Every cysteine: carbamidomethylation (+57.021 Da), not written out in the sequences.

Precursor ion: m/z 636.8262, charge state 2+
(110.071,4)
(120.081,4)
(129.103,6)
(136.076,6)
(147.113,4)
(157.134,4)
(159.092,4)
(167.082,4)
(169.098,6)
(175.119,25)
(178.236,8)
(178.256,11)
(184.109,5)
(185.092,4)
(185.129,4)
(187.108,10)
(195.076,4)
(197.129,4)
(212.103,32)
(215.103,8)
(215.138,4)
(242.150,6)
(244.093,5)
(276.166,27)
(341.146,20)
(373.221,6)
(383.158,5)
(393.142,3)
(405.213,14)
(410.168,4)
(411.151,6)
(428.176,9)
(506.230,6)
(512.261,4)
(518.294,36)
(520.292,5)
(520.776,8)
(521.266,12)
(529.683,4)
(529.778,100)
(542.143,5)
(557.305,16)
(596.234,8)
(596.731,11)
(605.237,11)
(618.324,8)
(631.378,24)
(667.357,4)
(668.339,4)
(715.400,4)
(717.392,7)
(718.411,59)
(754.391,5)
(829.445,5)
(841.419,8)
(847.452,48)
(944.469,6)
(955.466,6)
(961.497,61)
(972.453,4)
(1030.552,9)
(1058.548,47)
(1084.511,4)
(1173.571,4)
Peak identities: 175.12 -> y1 +R, 276.17 -> y2 +T, 405.21 -> y3 +E, 518.29 -> y4 +L, 631.38 -> y5 +I, 718.41 -> y6 +S, 847.45 -> y7 +E, 961.50 -> y8 +N, 1058.55 -> y9 +P, 529.78 -> y9^2, 1173.57 -> y10 +D, 215.10 -> b2 +VD, 829.45 -> y7-18, 944.47 -> y8-17, 520.78 -> y9-18^2, 521.27 -> y9-17^2, 187.11 -> a2, 184.11 -> int. PN-28, 212.10 -> int. PN, 244.09 -> int. NE, 341.15 -> int. PNE, 428.18 -> int. PNES
Proposed peptide: VDPNESILETR
Probability: 0.99
Could also be: none close
Calculated monoisotopic mass: 1271.6357 Da
Bonds covered: 10 of 10

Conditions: The sample is from Moorella thermoacetica ATCC 39073. The sample: strain: ATCC 39073. Proteins were proteolysed with trypsin. Mass spectrometer Orbitrap Fusion Lumos, fragmentation HCD.